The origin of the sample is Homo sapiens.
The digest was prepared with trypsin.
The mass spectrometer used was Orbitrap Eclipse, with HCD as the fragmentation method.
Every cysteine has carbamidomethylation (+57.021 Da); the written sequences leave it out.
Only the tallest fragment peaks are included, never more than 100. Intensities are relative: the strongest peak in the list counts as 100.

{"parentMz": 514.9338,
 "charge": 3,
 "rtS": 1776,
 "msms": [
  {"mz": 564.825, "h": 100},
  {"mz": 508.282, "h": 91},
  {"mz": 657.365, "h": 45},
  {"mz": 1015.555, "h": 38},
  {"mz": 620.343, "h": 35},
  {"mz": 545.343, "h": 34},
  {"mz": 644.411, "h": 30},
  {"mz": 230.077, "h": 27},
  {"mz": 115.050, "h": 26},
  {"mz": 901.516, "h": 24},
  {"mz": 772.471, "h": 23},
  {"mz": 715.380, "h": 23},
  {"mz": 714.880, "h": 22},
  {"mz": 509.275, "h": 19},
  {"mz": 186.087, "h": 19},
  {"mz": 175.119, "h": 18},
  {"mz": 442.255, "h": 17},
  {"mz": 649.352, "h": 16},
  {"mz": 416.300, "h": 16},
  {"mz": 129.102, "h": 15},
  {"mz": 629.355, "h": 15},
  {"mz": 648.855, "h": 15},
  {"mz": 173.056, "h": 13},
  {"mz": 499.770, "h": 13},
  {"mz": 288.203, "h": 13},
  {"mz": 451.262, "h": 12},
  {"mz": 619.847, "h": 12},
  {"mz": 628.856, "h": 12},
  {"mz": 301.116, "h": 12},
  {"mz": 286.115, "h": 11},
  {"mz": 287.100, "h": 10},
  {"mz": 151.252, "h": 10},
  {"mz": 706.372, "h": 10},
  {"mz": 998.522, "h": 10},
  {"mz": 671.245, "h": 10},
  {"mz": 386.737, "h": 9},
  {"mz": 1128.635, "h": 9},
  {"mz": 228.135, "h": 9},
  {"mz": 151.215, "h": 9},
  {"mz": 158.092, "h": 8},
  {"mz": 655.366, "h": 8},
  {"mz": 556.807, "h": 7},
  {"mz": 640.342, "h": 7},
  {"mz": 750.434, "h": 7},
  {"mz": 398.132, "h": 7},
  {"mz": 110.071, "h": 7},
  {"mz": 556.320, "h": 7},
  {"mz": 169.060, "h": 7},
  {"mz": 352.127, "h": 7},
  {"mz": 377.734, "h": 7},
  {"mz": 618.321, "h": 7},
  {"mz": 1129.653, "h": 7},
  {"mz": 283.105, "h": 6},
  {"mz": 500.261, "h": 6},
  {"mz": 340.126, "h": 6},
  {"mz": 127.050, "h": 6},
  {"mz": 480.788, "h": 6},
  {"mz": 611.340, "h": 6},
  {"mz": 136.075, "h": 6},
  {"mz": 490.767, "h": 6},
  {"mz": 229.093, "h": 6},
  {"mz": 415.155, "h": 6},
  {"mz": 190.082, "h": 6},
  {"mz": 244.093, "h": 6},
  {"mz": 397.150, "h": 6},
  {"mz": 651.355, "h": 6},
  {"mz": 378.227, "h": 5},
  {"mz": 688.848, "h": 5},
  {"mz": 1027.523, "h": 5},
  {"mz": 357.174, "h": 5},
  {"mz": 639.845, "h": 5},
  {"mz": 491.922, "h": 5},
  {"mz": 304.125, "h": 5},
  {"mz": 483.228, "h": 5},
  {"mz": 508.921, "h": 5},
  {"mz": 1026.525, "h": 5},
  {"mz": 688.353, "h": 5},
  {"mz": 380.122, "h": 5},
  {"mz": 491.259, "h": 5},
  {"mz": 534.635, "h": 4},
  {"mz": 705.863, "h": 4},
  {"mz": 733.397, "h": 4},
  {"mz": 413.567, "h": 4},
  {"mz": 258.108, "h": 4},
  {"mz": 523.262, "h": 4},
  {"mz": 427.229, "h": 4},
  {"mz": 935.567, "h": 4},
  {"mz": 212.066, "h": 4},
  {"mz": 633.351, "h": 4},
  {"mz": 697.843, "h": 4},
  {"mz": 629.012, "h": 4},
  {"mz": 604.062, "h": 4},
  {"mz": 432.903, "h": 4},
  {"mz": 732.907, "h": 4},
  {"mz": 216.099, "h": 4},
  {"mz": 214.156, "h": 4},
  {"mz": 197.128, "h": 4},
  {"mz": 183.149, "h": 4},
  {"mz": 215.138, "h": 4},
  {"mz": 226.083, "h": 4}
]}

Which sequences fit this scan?
1. GGDGQINEQVEKLR, 99%

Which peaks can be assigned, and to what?
  115.05 b2
  158.09 y1-NH3
  173.06 int(GD)
  175.12 y1
  186.09 int(GQ)
  212.07 b3-H2O
  216.10 int(NE-CO)
  226.08 int(NE-H2O)
  228.14 int(IN)
  230.08 b3
  244.09 int(NE)
  258.11 int(EQ)
  287.10 b4
  288.20 y2
  301.12 int(DGQ)
  377.73 y6-H2O++
  378.23 y6-NH3++
  386.74 y6++
  397.15 b5-H2O
  398.13 b5-NH3
  415.16 b5
  416.30 y3
  442.26 y7-H2O++
  451.26 y7++
  499.77 y8-NH3++
  508.28 y8++
  545.34 y4
  556.32 y9-NH3++
  564.83 y9++
  619.85 y10-H2O++
  620.34 y10-NH3++
  628.86 y10++
  629.36 y10++ isotope
  644.41 y5
  648.86 y11-NH3++
  649.35 y11-NH3++ isotope
  657.37 y11++
  705.86 y12-H2O++
  706.37 y12-NH3++
  714.88 y12++
  715.38 y12++ isotope
  772.47 y6
  901.52 y7
  998.52 y8-NH3
  1015.56 y8
  1128.64 y9

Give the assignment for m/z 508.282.
The ion observed at m/z 508.282 is y8++. It represents the last 8 residues (NEQVEKLR), charge 2+.

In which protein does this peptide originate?
Peroxisomal membrane protein PEX14 (PEX14, O75381), residues 352 to 365.